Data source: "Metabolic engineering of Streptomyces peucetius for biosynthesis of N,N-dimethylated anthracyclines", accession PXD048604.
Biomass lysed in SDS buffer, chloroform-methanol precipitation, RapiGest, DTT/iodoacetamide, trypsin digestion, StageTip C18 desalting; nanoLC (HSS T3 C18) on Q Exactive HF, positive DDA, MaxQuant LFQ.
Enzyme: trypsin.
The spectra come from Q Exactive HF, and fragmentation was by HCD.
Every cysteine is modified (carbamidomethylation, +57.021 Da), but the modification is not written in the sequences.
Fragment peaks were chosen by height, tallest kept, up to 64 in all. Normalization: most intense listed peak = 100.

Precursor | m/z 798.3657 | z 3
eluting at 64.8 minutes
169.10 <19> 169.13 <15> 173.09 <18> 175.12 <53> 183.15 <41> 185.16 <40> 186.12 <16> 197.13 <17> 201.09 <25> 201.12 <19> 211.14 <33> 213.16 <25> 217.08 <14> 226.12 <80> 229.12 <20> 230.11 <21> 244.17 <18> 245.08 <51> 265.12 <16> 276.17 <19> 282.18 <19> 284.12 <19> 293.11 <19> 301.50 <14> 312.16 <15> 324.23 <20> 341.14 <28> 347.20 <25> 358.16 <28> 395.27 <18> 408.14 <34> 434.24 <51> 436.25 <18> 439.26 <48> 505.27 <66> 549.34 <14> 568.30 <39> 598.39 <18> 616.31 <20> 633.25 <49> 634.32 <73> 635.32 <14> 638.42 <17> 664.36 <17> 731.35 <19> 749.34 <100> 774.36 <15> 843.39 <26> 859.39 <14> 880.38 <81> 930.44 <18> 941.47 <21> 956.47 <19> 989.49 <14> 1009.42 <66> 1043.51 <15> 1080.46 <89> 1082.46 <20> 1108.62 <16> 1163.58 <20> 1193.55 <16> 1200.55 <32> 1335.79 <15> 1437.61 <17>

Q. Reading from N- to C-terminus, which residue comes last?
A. The residue is arginine (R).

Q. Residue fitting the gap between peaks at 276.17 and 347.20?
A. gap=71.03; residue=alanine (A); residue mass=71.04

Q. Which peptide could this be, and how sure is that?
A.
- YEDPQPLLDEIAEMDEASATR	99%

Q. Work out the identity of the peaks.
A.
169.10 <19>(?) 169.13 <15>(?) 173.09 <18>(int. AT) 175.12 <53>(y1) 183.15 <41>(int. PL-CO) 185.16 <40>(?) 186.12 <16>(?) 197.13 <17>(?) 201.09 <25>(int. AE) 201.12 <19>(int. LD-CO) 211.14 <33>(int. PL) 213.16 <25>(?) 217.08 <14>(int. ED-CO) 226.12 <80>(int. PQ) 229.12 <20>(int. LD) 230.11 <21>(int. ASA) 244.17 <18>(?) 245.08 <51>(int. ED) 265.12 <16>(a2) 276.17 <19>(y2) 282.18 <19>(?) 284.12 <19>(?) 293.11 <19>(b2) 301.50 <14>(?) 312.16 <15>(?) 324.23 <20>(int. PLL) 341.14 <28>(int. DPQ) 347.20 <25>(y3) 358.16 <28>(int. LDE) 395.27 <18>(?) 408.14 <34>(b3) 434.24 <51>(y4) 436.25 <18>(int. PQPL) 439.26 <48>(int. PLLD) 505.27 <66>(y5) 549.34 <14>(int. PQPLL) 568.30 <39>(int. PLLDE) 598.39 <18>(?) 616.31 <20>(y6-H2O) 633.25 <49>(b5) 634.32 <73>(y6) 635.32 <14>(?) 638.42 <17>(?) 664.36 <17>(?) 731.35 <19>(?) 749.34 <100>(y7) 774.36 <15>(?) 843.39 <26>(b7) 859.39 <14>(?) 880.38 <81>(y8) 930.44 <18>(?) 941.47 <21>(?) 956.47 <19>(b8) 989.49 <14>(?) 1009.42 <66>(y9) 1043.51 <15>(?) 1080.46 <89>(y10) 1082.46 <20>(?) 1108.62 <16>(?) 1163.58 <20>(?) 1193.55 <16>(y11) 1200.55 <32>(b10) 1335.79 <15>(?) 1437.61 <17>(y13)
Apparently also in the isolation window: VVREEMDAIGAQEVLLPALLPK (3+), giving y2 244.17, y6 638.42, b7 859.39, b8 930.44, b9 1043.51